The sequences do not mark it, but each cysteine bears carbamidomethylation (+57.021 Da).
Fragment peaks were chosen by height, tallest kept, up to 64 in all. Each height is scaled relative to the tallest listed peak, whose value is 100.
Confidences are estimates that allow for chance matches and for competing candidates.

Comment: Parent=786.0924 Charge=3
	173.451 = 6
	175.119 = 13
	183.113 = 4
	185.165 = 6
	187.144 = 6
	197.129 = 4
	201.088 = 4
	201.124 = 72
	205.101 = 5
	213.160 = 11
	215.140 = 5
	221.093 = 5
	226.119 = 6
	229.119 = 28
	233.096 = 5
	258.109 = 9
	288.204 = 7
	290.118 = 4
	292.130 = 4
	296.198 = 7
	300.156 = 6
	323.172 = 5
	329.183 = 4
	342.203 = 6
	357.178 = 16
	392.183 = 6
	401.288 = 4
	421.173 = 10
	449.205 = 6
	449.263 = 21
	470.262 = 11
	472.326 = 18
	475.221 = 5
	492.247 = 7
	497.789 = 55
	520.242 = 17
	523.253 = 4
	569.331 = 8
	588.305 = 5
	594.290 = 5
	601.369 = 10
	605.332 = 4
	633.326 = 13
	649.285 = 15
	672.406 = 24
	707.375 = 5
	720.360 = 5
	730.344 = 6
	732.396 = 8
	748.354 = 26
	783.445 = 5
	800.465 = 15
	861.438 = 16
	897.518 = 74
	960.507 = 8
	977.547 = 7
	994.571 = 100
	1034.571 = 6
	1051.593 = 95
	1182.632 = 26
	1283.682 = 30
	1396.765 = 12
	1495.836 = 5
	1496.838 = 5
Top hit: DLYGAEVIVITMGPPQAEAILR (99%)
Modified residues: none
Formula: C106H174N26O32S
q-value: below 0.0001
From protein: Electron transfer flavoprotein domain protein (etfB, D5RDU8)
Taxon: Fusobacterium nucleatum
Neutral mass: 2355.255 Da
Ions assigned: 175.119 = y1+, 185.165 = int(VI-CO), 187.144 = int(IT-CO), 197.129 = int(IT-H2O), 201.088 = int(AE), 201.124 = a2+, 205.101 = int(TM-CO), 213.160 = int(VI), 215.140 = int(IT), 221.093 = int(YG), 226.119 = int(PQ), 229.119 = b2+, 233.096 = int(TM), 258.109 = int(GAE), 288.204 = y2+, 290.118 = int(TMG), 292.130 = int(YGA), 300.156 = int(AEV), 323.172 = int(PPQ), 342.203 = int(EVI), 357.178 = int(GAEV), 392.183 = b3+, 401.288 = y3+, 421.173 = int(YGAE), 449.205 = b4+, 449.263 = y8++, 472.326 = y4+, 492.247 = a5+, 497.789 = y9++, 520.242 = b5+, 523.253 = int(PPQAE), 594.290 = int(PPQAEA), 601.369 = y5+, 649.285 = b6+, 672.406 = y6+, 720.360 = a7+, 730.344 = b7-H2O+, 748.354 = b7+, 783.445 = y7-NH3+, 800.465 = y7+, 861.438 = b8+, 897.518 = y8+, 960.507 = b9+, 977.547 = y9-NH3+, 994.571 = y9+, 1034.571 = y10-NH3+, 1051.593 = y10+, 1182.632 = y11+, 1283.682 = y12+, 1396.765 = y13+, 1495.836 = y14+, 1496.838 = y14+ 13C

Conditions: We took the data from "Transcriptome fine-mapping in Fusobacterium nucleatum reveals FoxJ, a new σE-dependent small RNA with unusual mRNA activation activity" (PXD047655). Sample organism: Fusobacterium nucleatum subsp. nucleatum ATCC 23726. Protein cleavage by trypsin. The spectra come from Orbitrap Fusion, and fragmentation was by HCD.